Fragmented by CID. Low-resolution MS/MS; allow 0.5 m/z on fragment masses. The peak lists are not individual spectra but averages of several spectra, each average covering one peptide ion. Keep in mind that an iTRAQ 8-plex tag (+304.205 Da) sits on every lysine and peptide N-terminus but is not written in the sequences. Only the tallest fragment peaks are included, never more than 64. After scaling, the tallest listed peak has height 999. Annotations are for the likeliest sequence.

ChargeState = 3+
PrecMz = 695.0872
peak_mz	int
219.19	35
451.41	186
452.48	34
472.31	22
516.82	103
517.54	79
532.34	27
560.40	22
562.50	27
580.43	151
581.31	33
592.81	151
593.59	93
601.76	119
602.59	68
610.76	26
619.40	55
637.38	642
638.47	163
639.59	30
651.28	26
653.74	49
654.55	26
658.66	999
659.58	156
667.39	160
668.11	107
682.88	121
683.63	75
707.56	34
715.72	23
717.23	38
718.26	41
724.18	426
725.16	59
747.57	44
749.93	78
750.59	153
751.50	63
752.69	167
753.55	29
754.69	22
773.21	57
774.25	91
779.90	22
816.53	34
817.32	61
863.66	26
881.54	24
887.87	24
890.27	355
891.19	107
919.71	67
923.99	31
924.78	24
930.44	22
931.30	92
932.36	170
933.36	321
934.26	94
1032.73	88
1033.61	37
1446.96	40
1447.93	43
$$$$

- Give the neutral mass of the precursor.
  A neutral mass of 2082.240 Da follows from (m/z − 1.00728) × 3.

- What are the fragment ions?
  [(451.41, "y1"), (580.43, "y2"), (637.38, "y3"), (750.59, "y4"), (863.66, "y5"), (747.57, "b4"), (919.71, "b6"), (1032.73, "b7"), (516.82, "b7++"), (560.40, "b8++"), (667.39, "b10++"), (1446.96, "b11"), (724.18, "b11++"), (752.69, "b12++"), (562.50, "y2-H2O"), (619.40, "y3-H2O"), (773.21, "y12-H2O++"), (658.66, "b10-H2O++"), (452.48, "y1 isotope"), (581.31, "y2 isotope"), (638.47, "y3 isotope"), (751.50, "y4 isotope"), (1033.61, "b7 isotope"), (1447.93, "b11 isotope")]

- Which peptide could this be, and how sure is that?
  SELITALSTLLGEK
Confidence in the match: 0.99
Runners-up: -

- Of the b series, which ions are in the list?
  b4, b6, b7, b8, b10, b11 and b12.

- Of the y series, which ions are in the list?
  y1, y2, y3, y4 and y5.

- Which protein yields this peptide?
  Amidase 1 (AMI1, Q9FR37), residues 331 to 344.